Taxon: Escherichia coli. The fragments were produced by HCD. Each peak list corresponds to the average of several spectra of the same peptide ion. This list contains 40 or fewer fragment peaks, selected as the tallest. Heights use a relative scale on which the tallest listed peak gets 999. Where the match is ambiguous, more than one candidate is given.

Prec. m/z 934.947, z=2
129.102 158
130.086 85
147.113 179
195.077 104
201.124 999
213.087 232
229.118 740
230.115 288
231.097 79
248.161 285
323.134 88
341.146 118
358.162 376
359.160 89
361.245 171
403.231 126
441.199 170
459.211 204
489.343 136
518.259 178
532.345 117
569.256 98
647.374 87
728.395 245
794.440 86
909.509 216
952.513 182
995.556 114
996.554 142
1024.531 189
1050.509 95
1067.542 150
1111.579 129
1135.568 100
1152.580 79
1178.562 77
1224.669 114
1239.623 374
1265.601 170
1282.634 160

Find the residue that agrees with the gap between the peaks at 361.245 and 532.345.
The gap amounts to 171.100; the matching residue is lysine (K) with carbamylation at residue mass 171.101.

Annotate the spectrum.
147.113: y1 +K, 248.161: y2 +T, 361.245: y3 +L, 532.345: y4 +K(+43.01), 647.374: y5 +D, 794.440: y6 +F, 952.513: y8 +GT, 1067.542: y9 +D, 1282.634: y11 +SQ, 229.118: b2 +DL, 358.162: b3 +E, 459.211: b4 +T, 129.102: y1-H2O, 130.086: y1-NH3, 1050.509: y9-NH3, 1178.562: y10-NH3, 1265.601: y11-NH3, 441.199: b4-H2O, 569.256: b5-H2O, 201.124: a2, 213.087: int(ET-H2O), 230.115: int(TQ), 231.097: int(ET), 341.146: int(ETQ-H2O), 359.160: int(ETQ)

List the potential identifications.
DLETQSQDGTFDK(+43.01)LTK
Certainty: high
Alternative assignments: -